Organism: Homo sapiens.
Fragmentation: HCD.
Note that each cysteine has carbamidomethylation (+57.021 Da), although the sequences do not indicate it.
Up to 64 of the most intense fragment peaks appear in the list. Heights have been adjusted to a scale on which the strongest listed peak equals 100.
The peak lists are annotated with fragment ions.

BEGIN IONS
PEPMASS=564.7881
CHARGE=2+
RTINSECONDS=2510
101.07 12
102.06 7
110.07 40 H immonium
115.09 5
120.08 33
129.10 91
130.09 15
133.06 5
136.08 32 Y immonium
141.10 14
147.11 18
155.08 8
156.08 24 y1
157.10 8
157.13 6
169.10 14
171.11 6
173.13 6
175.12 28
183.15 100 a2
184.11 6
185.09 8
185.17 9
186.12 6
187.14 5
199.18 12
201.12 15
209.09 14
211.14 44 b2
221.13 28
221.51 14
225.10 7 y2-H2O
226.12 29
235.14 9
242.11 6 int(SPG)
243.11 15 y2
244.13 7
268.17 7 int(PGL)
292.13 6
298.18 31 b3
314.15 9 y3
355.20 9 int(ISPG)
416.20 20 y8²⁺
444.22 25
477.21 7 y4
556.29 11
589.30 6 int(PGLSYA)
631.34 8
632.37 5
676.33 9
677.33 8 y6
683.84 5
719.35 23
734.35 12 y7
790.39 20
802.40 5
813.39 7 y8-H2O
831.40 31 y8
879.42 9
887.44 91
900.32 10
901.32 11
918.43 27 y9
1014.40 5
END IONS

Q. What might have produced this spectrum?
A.
* PISPGLSYASH (prob. 99%)

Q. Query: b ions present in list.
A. b2 and b3.